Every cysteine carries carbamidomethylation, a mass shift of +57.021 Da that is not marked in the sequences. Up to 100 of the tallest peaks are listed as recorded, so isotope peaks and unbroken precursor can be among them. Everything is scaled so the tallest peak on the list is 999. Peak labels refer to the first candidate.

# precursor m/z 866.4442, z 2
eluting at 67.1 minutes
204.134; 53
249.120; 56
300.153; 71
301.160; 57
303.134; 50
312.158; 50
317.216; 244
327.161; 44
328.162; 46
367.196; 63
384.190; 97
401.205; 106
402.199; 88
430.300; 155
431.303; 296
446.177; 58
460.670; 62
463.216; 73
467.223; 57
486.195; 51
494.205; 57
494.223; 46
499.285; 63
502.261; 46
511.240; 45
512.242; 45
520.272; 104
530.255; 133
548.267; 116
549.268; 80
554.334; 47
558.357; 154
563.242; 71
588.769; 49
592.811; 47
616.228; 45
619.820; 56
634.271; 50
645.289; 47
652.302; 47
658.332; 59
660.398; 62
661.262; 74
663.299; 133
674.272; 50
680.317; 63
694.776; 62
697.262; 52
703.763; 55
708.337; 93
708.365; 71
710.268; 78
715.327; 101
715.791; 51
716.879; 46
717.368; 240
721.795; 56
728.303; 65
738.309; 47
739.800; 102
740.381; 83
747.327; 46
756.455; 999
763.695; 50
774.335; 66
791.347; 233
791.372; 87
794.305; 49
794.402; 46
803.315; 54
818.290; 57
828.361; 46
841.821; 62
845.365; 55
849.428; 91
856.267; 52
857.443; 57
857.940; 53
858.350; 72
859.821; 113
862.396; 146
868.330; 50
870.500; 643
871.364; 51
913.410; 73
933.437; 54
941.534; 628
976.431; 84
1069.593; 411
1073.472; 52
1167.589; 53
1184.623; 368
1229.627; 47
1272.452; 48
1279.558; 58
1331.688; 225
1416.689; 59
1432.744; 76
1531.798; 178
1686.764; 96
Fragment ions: 204.134 = y2 | 317.216 = y3 | 430.300 = y4 | 558.357 = y5 | 756.455 = y7 | 870.500 = y8 | 941.534 = y9 | 1069.593 = y10 | 1184.623 = y11 | 592.811 = y11^2+ | 1331.688 = y12 | 1432.744 = y13 | 716.879 = y13^2+ | 1531.798 = y14 | 300.153 = b3 | 401.205 = b4 | 548.267 = b5 | 663.299 = b6 | 791.347 = b7 | 862.396 = b8 | 976.431 = b9 | 1073.472 = b10 | 1167.589 = y11-NH3 | 708.365 = y13-NH3^2+ | 530.255 = b5-H2O | 645.289 = b6-H2O | 774.335 = b7-NH3 | 845.365 = b8-NH3 | 520.272 = a5 | 857.443 = prec-H2O^2+ | 249.120 = TF internal | 463.216 = VTFD internal | 549.268 = b5 iso1 | 857.940 = prec-H2O^2+ iso1
Best candidate: EAVTFDQANPTQILGK 99%
Molecular formula: C76H122N20O26
Calculated monoisotopic mass: 1730.8839 Da
Precursor error: -5.8 ppm
Bonds covered: 13 of 15
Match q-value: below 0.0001
Species: Bos taurus
Neutral mass: 1730.874 Da

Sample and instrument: Taxonomy: Bos taurus. Sample conditions: strain: Holstein (donor dams); material: pooled embryos; setting: developed in vivo; time: 8-12 cell stage. Proteolysis was carried out with trypsin. Instrument of acquisition: timsTOF Pro.